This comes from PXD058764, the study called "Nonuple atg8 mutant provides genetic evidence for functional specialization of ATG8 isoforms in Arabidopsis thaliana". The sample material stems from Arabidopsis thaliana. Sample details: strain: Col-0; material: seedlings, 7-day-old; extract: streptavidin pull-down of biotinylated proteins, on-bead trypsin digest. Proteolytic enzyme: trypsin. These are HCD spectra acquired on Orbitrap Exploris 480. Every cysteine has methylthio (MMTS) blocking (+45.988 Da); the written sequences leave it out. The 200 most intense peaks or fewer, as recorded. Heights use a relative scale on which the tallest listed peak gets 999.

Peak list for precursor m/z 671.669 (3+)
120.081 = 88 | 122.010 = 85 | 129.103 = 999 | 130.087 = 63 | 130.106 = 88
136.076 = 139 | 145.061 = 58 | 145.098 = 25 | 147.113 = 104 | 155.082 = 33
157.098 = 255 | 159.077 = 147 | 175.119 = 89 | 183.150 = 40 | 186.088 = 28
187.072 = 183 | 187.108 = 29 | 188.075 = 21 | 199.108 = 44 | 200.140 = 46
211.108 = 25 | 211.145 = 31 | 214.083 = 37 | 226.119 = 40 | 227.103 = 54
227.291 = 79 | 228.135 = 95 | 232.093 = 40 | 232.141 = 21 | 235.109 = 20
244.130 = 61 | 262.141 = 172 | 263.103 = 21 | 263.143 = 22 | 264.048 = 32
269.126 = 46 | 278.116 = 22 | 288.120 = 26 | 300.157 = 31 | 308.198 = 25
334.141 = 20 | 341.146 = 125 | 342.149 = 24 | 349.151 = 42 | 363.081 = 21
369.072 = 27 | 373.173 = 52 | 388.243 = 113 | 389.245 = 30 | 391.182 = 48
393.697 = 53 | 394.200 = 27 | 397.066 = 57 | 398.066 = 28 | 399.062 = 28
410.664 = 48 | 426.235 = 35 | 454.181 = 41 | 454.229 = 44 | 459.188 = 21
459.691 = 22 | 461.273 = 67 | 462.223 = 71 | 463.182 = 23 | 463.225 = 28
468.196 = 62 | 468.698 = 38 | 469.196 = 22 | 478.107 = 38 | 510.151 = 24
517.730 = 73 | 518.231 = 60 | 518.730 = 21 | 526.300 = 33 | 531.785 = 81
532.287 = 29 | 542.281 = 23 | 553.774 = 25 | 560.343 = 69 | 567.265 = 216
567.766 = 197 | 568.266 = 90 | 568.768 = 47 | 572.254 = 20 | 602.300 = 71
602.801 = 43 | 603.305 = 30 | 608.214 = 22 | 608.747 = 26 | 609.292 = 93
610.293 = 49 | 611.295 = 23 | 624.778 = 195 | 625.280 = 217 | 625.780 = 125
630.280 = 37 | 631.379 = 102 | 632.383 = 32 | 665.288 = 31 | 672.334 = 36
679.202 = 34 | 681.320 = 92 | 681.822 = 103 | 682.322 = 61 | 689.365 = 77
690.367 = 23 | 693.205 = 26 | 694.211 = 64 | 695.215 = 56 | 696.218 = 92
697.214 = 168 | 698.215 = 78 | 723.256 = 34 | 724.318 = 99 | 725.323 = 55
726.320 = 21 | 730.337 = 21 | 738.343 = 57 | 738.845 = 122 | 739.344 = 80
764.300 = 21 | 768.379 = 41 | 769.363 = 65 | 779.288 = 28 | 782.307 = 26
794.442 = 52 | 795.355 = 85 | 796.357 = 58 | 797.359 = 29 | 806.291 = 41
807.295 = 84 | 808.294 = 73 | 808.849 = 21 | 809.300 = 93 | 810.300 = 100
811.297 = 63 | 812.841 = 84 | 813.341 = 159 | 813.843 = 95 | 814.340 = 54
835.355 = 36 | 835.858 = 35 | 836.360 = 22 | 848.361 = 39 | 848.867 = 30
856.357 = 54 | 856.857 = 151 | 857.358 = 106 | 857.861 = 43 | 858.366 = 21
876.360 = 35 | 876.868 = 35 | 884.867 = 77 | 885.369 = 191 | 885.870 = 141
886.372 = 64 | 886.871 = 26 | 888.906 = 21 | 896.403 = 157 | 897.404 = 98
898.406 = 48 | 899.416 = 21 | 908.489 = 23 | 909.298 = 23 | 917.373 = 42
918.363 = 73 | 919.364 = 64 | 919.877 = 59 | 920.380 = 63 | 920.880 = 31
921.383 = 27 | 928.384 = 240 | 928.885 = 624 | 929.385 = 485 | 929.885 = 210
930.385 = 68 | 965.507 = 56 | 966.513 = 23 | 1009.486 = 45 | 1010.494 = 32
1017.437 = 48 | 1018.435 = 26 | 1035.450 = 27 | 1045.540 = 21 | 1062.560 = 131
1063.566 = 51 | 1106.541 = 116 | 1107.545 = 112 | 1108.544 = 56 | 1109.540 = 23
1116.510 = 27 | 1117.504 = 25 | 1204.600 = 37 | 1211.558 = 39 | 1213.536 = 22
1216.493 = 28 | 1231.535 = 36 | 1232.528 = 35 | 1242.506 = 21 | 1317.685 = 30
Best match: VQIANYLCPGNYAVSGGLK, very likely, 90%
Matched intensity: 18%
Bond coverage: 12 of 18
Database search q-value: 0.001
Neutral mass: 2011.985 Da
Order not fixed by the main ion series: V1-Q2, I3-N5, S15-L18
Matched peaks:
129.103  y1-H2O
130.087  y1-NH3
130.106  y1-H2O isotope
136.076  Imm-Y
147.113  y1
200.140  a2
211.108  b2-NH3
228.135  b2
461.273  y5
526.300  b5
531.785  y11++
532.287  y11++ isotope
560.343  y6
631.379  y7
632.383  y7 isotope
689.365  b6
690.367  b6 isotope
794.442  y8
908.489  y9
965.507  y10
966.513  y10 isotope
1045.540  y11-NH3
1062.560  y11
1063.566  y11 isotope
1211.558  y12